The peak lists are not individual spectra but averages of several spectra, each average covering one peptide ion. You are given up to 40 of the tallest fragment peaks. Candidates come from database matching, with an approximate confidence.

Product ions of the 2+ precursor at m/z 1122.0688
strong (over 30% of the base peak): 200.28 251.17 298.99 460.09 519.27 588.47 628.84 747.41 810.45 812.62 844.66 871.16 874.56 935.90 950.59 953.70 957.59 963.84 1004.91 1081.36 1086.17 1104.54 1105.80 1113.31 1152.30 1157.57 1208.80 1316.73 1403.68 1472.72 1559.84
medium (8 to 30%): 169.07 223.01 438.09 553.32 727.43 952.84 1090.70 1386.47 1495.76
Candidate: HLSQNFISAEELDTANLNVK 90%
Theoretical neutral mass: 2242.1230 Da
Share of listed intensity explained: 23%
Backbone bonds with an ion: 7 of 19
Protein match: Uncharacterized protein YdhJ (ydhJ, P76185)
Position in protein: 110-129
Peak labels: 874.56 is y8; 1316.73 is y12; 1403.68 is y13; 953.70 is y17²⁺; 251.17 is b2; 727.43 is b6; 628.84 is b11²⁺; 223.01 is a2; 438.09 is a4; 1113.31 is precursor-H2O²⁺

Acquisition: Sample from Escherichia coli. Fragmentation by HCD. Fragment masses are of low resolution, good to about 0.5 m/z.